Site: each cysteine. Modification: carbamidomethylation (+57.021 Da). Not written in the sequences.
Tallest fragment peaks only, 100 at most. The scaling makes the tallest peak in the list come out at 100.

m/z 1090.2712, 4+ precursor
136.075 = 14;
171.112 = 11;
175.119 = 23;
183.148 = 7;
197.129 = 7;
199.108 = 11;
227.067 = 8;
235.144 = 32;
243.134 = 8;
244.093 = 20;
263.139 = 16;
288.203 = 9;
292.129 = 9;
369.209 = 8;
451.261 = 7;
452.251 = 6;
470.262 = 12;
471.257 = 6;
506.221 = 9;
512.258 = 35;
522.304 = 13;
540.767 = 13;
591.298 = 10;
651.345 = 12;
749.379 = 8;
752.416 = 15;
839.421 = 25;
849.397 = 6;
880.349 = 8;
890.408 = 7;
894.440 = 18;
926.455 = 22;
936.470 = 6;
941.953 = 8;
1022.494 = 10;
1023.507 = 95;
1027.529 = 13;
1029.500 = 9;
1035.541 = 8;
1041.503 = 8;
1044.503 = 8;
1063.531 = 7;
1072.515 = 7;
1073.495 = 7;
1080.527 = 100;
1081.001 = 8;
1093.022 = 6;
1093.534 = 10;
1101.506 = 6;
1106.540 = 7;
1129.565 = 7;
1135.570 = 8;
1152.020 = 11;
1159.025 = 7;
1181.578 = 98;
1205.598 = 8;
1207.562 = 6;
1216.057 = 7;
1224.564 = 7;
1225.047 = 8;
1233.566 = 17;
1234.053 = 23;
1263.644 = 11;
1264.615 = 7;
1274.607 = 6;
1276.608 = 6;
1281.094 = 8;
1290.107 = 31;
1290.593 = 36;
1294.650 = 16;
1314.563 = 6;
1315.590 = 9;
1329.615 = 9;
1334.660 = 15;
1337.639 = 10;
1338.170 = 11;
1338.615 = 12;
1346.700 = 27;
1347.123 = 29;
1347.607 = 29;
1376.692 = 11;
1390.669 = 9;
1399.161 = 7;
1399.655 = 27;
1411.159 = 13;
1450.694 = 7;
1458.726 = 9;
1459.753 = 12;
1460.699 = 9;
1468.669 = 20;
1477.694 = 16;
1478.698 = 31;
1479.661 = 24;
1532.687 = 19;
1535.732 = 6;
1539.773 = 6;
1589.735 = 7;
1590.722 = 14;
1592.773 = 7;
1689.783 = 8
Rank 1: VYQDMDQPLSHYLVSSSHNTYLLEDQLTGPSSTEAYIR, probability 99%
PTMs: none; Monoisotopic mass: 4357.0485 Da; Backbone bonds with an ion: 23 of 37; Species: Bos taurus; Neutral mass: 4357.056 Da
Fragment annotation: immonium Y (136.075), y1 (175.119), a2 (235.144), int(LE) (243.134), int(QD) (244.093), b2 (263.139), y2 (288.203), int(YQ) (292.129), y3 (451.261), b4 (506.221), y9++ (512.258), y4 (522.304), y10++ (540.767), y11++ (591.298), y5 (651.345), y7 (839.421), b7 (880.349), y8 (926.455), y9 (1023.507), y10 (1080.527), b19++ (1101.506), b20++ (1152.020), y11 (1181.578), b21-H2O++ (1224.564), b21-NH3++ (1225.047), b21++ (1233.566), b22-H2O++ (1281.094), b22++ (1290.107), y12 (1294.650), b11 (1314.563), b23-H2O++ (1337.639), b24++ (1411.159), b25++ (1468.669), b26++ (1532.687), b13 (1590.722), b14 (1689.783)
Looks chimeric with: TPIGTPAMNMATPTPGHIMSMTPEQLQAWR, 3+, precursor 1089.19. Ions: b2 (199.108), b4 (369.209), b5 (470.262), y8 (1027.529), y12 (1477.694)

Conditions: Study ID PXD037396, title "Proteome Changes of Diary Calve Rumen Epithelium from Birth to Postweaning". The biological source of the sample is Bos taurus. Digest: trypsin. Spectra were acquired by HCD fragmentation; the instrument was Q Exactive HF.